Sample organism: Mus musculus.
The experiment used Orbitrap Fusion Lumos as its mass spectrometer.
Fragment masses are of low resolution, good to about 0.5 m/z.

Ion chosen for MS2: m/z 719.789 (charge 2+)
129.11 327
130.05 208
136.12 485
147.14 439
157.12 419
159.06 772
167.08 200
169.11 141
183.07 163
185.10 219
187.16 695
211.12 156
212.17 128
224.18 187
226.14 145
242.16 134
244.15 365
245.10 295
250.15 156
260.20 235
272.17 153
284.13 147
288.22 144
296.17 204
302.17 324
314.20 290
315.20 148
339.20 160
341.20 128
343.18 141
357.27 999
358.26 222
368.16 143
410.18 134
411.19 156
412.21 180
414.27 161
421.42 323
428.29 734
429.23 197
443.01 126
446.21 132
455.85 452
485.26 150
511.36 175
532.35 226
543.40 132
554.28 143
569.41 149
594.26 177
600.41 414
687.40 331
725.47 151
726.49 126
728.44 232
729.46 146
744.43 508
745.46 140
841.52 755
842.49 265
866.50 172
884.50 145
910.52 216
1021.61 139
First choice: DADES(+79.97)PGSGDAPLK
Confidence in the match: 99%
Mods: phosphorylation on S5
Monoisotopic mass: 1437.5661 Da
Cleavages seen: 11 of 13
Assignments:
147.14 y1
260.20 y2
357.27 y3
428.29 y4
543.40 y5
600.41 y6
687.40 y7
744.43 y8
841.52 y9
421.42 y9++
569.41 y11++
187.16 b2
302.17 b3
129.11 y1-H2O
242.16 y2-H2O
910.52 y10-H3PO4
455.85 y10-H3PO4++
169.11 b2-H2O
284.13 b3-H2O
159.06 a2
358.26 y3 isotope
429.23 y4 isotope
745.46 y8 isotope
842.49 y9 isotope